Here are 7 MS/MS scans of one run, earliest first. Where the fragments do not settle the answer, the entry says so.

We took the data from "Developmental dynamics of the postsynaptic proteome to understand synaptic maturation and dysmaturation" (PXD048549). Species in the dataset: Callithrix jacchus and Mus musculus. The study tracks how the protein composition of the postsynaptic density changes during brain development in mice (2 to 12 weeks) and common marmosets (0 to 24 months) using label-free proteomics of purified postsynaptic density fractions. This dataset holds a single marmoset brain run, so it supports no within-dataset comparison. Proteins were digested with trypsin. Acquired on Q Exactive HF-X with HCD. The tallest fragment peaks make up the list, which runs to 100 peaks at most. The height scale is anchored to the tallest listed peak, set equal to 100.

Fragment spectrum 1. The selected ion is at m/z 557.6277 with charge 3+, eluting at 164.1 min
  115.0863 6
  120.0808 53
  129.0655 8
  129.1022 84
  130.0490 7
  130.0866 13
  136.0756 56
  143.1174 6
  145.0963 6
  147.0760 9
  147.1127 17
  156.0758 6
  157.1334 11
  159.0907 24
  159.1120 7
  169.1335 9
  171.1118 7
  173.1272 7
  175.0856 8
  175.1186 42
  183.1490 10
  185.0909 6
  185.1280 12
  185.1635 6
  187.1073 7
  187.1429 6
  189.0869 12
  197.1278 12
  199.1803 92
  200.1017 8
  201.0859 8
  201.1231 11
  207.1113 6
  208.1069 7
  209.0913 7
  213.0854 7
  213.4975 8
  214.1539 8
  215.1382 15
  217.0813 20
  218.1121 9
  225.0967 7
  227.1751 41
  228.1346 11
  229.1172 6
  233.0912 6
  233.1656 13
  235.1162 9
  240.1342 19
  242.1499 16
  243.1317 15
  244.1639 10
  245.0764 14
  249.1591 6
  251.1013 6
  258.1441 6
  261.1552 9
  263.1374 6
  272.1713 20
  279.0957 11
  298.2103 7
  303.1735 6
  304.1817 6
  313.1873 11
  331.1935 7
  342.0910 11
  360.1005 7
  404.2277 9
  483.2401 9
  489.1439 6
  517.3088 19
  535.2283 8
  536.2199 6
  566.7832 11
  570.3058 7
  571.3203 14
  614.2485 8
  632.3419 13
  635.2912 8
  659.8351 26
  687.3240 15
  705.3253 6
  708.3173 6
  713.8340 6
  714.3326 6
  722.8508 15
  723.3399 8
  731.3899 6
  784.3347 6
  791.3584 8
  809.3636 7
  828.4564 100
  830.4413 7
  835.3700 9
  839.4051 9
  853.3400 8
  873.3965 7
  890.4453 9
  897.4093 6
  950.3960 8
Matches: {"IIEDDEKPVDLTAGR": "99%"}
Calculated monoisotopic mass: 1669.8523 Da
Stretches of unproven order: E3-K7, P8-V9, A13-G14
Interpreted peaks: {"y8": 828.46, "a2": 199.18, "y1": 175.12, "b2": 227.18, "y5": 517.31, "y13++": 722.85, "y6": 632.34, "int(EDD-H2O)": 342.09, "y4": 404.23, "int(EDD)": 360.10, "y13-NH3++": 714.33, "y13-H2O++": 713.83, "y3": 303.17, "int(EDDE)": 489.14}

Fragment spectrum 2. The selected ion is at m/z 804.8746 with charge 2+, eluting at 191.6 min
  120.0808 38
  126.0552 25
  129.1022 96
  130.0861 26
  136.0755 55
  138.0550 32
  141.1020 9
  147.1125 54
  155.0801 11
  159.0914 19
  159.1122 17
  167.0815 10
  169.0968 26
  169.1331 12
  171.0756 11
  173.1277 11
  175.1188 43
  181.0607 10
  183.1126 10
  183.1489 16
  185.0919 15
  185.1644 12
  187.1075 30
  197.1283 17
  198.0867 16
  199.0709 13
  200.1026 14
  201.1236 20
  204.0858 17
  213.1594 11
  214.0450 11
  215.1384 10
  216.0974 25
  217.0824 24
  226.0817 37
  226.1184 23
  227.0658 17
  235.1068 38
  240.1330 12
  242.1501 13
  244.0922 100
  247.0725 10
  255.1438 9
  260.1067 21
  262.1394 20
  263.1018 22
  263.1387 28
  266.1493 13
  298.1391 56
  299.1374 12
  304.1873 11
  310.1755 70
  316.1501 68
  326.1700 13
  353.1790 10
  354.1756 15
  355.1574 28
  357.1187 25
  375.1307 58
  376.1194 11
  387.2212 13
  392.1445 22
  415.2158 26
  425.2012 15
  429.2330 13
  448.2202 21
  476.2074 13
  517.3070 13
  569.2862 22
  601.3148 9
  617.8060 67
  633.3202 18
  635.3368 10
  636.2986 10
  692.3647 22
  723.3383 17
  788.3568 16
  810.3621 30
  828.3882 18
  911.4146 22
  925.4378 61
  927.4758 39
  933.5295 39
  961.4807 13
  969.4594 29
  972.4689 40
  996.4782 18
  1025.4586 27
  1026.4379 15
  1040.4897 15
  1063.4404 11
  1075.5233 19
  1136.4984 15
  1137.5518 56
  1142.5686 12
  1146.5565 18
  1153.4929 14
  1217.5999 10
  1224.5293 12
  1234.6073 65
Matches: {"QDMPPAGGYGPIDYK": "99%"}
Calculated monoisotopic mass: 1607.7290 Da
Stretches of unproven order: Q1-D2, G7-Y9, P11-I12
Interpreted peaks: {"b2": 244.09, "y1-H2O": 129.10, "y2": 310.18, "y12++": 617.81, "y12": 1234.61, "b3": 375.13, "y11": 1137.55, "imm(Y)": 136.08, "y1": 147.11, "b2-H2O": 226.08, "y9": 969.46, "y1-NH3": 130.09, "b3-H2O": 357.12, "a2": 216.10, "int(PAG)": 226.12, "y6": 692.36, "y11++": 569.29, "b2-NH3": 227.07, "y3": 425.20, "y10": 1040.49, "int(PPA)": 266.15, "int(PID)": 326.17, "y5": 635.34}

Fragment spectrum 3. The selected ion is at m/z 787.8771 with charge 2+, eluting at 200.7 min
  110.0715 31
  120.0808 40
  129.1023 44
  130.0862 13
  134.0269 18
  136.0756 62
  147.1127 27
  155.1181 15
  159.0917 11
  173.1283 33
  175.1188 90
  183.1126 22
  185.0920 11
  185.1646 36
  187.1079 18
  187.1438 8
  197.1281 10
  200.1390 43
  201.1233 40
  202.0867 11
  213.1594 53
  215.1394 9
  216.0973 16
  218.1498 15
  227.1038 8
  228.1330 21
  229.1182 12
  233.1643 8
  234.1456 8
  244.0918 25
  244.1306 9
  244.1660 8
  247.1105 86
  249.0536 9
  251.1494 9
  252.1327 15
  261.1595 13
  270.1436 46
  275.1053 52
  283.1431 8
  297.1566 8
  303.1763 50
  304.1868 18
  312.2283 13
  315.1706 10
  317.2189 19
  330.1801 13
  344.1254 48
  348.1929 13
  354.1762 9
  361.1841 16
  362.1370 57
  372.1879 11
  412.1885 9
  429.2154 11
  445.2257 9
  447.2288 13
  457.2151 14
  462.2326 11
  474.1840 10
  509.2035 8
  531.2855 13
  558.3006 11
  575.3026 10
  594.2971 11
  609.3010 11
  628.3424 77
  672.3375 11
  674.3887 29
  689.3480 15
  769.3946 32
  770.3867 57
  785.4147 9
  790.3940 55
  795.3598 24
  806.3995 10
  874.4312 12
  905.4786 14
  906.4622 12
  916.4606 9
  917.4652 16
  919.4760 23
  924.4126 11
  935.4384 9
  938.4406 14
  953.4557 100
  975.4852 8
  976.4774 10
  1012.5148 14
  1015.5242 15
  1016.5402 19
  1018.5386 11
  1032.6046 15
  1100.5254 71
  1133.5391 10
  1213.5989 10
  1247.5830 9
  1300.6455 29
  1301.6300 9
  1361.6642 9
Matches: {"LC(cm)SLFYTNEEVAK": "99%"}
Calculated monoisotopic mass: 1573.7334 Da
Stretches of unproven order: L1-C2
Interpreted peaks: {"y8": 953.46, "a2": 247.11, "y9": 1100.53, "imm(Y)": 136.08, "b3": 362.14, "y7": 790.39, "b2": 275.11, "b3-H2O": 344.13, "y1-H2O": 129.10, "y2-H2O": 200.14, "y2-NH3": 201.12, "imm(F)": 120.08, "y11": 1300.65, "y1": 147.11, "y3": 317.22, "y2": 218.15, "y6": 689.35, "b4-H2O": 457.22, "int(SLF-H2O)": 330.18, "y1-NH3": 130.09, "int(SLF)": 348.19, "y5": 575.30, "int(TNEE)": 474.18, "y10": 1213.60, "int(FYT)": 412.19, "y8-H2O": 935.44, "int(C(cm)SLF)": 509.20}

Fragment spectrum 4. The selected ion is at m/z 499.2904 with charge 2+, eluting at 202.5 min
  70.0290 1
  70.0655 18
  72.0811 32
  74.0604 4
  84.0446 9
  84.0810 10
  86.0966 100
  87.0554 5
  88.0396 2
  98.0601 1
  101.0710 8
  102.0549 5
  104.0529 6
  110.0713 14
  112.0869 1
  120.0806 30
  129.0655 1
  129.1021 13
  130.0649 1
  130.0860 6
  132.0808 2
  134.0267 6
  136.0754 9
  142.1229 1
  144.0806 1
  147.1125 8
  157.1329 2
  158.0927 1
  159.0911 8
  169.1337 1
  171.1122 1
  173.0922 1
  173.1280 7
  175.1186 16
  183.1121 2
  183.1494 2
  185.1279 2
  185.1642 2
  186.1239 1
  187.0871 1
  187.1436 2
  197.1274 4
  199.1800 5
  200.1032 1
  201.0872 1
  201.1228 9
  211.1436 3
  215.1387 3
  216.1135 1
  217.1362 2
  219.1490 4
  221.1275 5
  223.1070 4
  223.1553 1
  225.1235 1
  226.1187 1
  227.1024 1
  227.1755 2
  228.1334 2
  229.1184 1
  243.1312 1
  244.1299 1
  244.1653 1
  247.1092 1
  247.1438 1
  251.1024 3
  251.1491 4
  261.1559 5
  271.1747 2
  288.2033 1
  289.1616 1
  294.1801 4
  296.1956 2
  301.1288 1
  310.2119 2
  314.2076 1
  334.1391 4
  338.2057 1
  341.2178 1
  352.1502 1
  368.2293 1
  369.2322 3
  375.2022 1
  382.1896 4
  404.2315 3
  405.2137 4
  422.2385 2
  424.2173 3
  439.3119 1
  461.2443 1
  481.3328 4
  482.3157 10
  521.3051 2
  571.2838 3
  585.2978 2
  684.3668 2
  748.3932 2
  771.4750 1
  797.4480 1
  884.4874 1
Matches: {"ISLLFYNK": "99%"}
Calculated monoisotopic mass: 996.5644 Da
Stretches of unproven order: none
Interpreted peaks: {"imm(L/I)": 86.10, "imm(F)": 120.08, "y1-H2O": 129.10, "imm(K-NH3)": 84.08, "imm(Y)": 136.08, "b2": 201.12, "y1": 147.11, "a2": 173.13, "y1-NH3": 130.09, "y2": 261.16, "imm(N)": 87.06, "y4": 571.28, "y3": 424.22, "b2-H2O": 183.11, "b3-H2O": 296.20, "y5": 684.37, "b3": 314.21, "y7": 884.49, "y2-NH3": 244.13, "y6": 797.45}

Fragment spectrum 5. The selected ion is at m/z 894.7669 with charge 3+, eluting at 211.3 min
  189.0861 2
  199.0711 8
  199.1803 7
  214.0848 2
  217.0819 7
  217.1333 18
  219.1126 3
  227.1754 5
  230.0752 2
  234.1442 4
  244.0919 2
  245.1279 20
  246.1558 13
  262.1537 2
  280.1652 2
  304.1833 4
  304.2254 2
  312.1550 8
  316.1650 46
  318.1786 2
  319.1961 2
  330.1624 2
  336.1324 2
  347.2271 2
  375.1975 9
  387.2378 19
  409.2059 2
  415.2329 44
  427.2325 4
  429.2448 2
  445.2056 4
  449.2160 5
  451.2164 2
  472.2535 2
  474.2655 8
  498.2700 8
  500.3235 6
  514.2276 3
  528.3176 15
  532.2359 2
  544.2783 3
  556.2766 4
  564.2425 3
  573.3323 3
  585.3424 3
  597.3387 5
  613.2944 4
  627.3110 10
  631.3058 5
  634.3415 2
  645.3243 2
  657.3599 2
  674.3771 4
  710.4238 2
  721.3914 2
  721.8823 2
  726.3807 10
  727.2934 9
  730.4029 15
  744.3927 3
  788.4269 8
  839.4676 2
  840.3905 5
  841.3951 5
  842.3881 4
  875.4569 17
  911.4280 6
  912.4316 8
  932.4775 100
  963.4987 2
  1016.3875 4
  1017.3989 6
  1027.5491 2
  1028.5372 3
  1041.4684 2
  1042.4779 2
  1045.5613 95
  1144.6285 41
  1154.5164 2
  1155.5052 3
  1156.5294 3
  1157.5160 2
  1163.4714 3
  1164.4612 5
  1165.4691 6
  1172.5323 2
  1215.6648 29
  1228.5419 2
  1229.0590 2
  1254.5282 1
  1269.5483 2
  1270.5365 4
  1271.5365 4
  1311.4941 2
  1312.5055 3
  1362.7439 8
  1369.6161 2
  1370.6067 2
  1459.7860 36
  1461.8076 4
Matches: {"LILNYSPRDEEEEMTEVSLDATK": "60%"}
Interpreted peaks: {"a2": 199.18, "b2": 227.18, "y6": 634.34, "y9": 963.50, "y3": 319.20}
Apparently also in the isolation window: ESIPFAVIGSNTVVEAR, charge 2, m/z 894.98; its peaks: b2 217.08, y2 246.16, y3 375.20, y4 474.27, y5 573.33, b6 645.32, b7 744.39, y7 788.43, y8 875.46, y9 932.48, y10 1045.56, y11 1144.63, y12 1215.66, y13 1362.74, y14 1459.79

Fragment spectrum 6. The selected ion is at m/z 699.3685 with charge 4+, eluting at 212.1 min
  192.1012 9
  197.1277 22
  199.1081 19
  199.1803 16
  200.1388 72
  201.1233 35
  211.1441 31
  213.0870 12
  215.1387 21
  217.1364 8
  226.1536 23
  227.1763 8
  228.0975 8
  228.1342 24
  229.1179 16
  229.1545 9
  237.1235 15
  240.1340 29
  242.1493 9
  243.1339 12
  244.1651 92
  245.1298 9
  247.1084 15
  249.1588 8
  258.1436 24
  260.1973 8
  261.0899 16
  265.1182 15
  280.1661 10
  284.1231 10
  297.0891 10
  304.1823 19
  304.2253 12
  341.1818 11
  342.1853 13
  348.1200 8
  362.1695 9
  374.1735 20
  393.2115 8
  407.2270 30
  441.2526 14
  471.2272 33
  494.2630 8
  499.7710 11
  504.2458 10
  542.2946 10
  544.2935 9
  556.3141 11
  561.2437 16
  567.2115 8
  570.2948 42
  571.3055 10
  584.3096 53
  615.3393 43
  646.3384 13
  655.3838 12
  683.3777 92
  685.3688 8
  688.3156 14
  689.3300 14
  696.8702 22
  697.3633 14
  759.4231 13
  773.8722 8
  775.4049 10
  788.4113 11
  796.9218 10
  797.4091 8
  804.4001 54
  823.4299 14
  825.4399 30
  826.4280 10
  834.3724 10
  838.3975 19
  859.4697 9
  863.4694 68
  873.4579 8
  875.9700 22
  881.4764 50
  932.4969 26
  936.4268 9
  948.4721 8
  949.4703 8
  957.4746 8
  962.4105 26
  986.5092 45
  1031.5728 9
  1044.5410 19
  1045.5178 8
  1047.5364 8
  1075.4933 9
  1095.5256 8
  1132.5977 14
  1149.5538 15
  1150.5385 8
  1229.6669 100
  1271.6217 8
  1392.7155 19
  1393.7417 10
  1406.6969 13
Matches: {"VPLMELPTYTGSIYPTVKPYHYPK": "98%"}
Calculated monoisotopic mass: 2793.4452 Da
Stretches of unproven order: V1-P2, L3-M4, P7-T8, S12-I13, P19-Y20, P23-K24
Interpreted peaks: {"y10": 1229.67, "y2": 244.17, "b6": 683.38, "b8-H2O": 863.47, "y6": 804.40, "y15+++": 584.31, "b8": 881.48, "y10++": 615.34, "b5": 570.29, "int(SI)": 201.12, "int(PLME)": 471.23, "int(PL)": 211.14, "y14++": 825.44, "y3": 407.23, "int(GSI-H2O)": 240.13, "y7": 932.50, "int(GSI)": 258.14, "y2-H2O": 226.15, "y11++": 696.87, "y15++": 875.97, "b2": 197.13, "int(EL-CO)": 215.14, "int(LME)": 374.17, "b9": 1044.54, "int(PT)": 199.11, "y11": 1392.72, "int(ME)": 261.09, "int(PYHY)": 561.24, "int(TY-H2O)": 247.11, "int(TY)": 265.12, "int(TY-CO)": 237.12, "b4": 441.25, "y9": 1132.60, "int(PLM)": 342.19, "a6": 655.38, "int(EL)": 243.13, "y13-NH3++": 788.41, "y13++": 796.92, "y8": 1031.57, "int(PTY)": 362.17, "int(LM)": 245.13, "y4": 544.29, "y16++": 957.47, "int(LM-CO)": 217.14, "y18-H2O++": 1047.54, "b12-H2O": 1271.62, "y16-H2O++": 948.47}

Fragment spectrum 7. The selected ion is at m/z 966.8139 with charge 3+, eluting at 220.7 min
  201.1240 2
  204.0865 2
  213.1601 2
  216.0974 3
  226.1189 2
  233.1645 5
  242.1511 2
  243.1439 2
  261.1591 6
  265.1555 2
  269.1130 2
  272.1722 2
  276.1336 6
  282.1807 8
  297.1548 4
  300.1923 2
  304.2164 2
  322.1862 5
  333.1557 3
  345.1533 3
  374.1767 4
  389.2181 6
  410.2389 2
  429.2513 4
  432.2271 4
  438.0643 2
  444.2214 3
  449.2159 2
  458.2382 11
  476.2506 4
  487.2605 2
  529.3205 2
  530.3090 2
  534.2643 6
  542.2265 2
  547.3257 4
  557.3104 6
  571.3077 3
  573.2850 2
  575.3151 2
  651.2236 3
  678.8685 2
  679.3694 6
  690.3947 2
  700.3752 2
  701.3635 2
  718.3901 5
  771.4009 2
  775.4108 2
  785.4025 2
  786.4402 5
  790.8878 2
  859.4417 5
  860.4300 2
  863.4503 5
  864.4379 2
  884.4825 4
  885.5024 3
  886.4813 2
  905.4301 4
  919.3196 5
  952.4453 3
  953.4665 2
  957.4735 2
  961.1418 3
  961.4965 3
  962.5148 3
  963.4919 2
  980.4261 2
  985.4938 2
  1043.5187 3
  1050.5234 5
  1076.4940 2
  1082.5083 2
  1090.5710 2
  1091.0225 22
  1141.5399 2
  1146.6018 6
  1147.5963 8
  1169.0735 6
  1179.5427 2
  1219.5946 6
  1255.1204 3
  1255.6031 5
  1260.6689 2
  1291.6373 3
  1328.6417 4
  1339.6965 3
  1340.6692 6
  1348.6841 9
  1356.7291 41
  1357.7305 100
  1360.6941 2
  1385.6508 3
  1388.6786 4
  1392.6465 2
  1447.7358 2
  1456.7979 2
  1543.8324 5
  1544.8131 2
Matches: {"KNFATGVPAVSMDELAAFADSYGQRPR": "90%"}
Calculated monoisotopic mass: 2897.4130 Da
Stretches of unproven order: G6-V7, P8-A9, V10-D13, E14-D20, S21-R25, P26-R27
Interpreted peaks: {"y20++": 1091.02, "y22++": 1169.07, "y23++": 1219.59, "y7": 863.45, "b7": 718.39, "y25++": 1328.64, "y7++": 432.23, "y16-NH3++": 905.43, "y26++": 1385.65, "b4-NH3": 444.22, "precursor-NH3+++": 961.14, "y24++": 1255.12, "y14++": 790.89, "b2-NH3": 226.12, "b7-NH3": 701.36, "b2": 243.14, "b7-H2O": 700.38, "b9": 886.48, "a7": 690.39, "y20-NH3++": 1082.51, "y10-NH3": 1179.54, "y2": 272.17}
Apparently also in the isolation window: LFQSVPIGQSVNLVLC(cm)R, charge 2, m/z 966.03; its peaks: b2 261.16, b3 389.22, y3 449.22, b4 476.25, y6 775.41, y10 1146.60, y12 1356.73